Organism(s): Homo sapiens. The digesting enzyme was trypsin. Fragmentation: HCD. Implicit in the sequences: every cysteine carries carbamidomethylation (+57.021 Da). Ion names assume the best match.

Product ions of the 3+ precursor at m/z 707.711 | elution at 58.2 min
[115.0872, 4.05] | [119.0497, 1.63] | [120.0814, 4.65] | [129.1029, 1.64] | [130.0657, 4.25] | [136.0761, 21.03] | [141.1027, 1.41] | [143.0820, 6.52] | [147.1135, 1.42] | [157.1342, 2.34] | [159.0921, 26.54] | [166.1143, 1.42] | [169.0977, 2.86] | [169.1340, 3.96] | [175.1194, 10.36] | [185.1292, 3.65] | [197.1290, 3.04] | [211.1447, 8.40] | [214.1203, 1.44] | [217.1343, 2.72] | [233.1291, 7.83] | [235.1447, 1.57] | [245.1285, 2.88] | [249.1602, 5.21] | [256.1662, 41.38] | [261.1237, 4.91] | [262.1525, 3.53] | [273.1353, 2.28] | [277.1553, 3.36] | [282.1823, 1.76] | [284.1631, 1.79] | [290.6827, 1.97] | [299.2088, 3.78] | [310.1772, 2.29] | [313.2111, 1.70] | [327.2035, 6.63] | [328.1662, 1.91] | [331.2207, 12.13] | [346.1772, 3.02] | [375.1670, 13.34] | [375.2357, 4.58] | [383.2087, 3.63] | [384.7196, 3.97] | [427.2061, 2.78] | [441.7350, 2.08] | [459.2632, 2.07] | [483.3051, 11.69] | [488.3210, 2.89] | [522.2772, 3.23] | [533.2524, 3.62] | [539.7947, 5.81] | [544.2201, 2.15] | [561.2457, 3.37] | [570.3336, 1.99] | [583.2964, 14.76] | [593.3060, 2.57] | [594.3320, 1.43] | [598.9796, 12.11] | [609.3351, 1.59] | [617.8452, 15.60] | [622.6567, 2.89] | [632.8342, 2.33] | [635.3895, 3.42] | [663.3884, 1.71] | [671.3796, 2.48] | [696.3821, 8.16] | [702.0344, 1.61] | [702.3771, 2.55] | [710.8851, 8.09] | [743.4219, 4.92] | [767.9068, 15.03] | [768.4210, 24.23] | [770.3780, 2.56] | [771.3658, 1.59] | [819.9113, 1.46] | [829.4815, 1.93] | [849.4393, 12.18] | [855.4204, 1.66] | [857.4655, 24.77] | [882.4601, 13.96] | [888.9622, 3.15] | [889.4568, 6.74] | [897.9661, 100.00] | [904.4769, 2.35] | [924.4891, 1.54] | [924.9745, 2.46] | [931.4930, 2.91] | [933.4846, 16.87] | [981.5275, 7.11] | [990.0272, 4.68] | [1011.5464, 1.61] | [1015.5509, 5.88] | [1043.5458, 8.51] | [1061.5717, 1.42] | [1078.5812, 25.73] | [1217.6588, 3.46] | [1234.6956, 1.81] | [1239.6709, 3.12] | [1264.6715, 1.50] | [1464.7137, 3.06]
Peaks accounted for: {"175.1194": "y1", "331.2207": "y2", "166.1143": "y2^2", "617.8452": "y10^2", "710.8851": "y11^2", "767.9068": "y12^2", "849.4393": "y13^2", "897.9661": "y14^2", "933.4846": "y15^2", "622.6567": "y15^3", "990.0272": "y16^2", "143.0820": "b2", "256.1662": "b3", "327.2035": "b4", "313.2111": "y2-H2O", "1217.6588": "y10-NH3", "609.3351": "y10-NH3^2", "702.3771": "y11-NH3^2", "888.9622": "y14-H2O^2", "889.4568": "y14-NH3^2", "924.9745": "y15-NH3^2", "115.0872": "a2", "299.2088": "a4", "702.0344": "parent-NH3^3", "141.1027": "internal AP-CO", "157.1342": "internal AL-CO", "169.0977": "internal AP", "169.1340": "internal PV-CO", "185.1292": "internal AL", "197.1290": "internal PV", "233.1291": "internal PY-CO", "261.1237": "internal PY", "282.1823": "internal LAP", "375.1670": "internal PYN", "383.2087": "internal WPV", "561.2457": "internal PYNW", "136.0761": "imm Y", "159.0921": "imm W"}
ID: AALAPYNWPVWLGVHDRR (99%)
Calculated mass: 2120.1068 Da
Cleavages seen: 9 of 17
Organism: Homo sapiens
Measured neutral mass: 2120.111 Da
Stretches of unproven order: P9-D16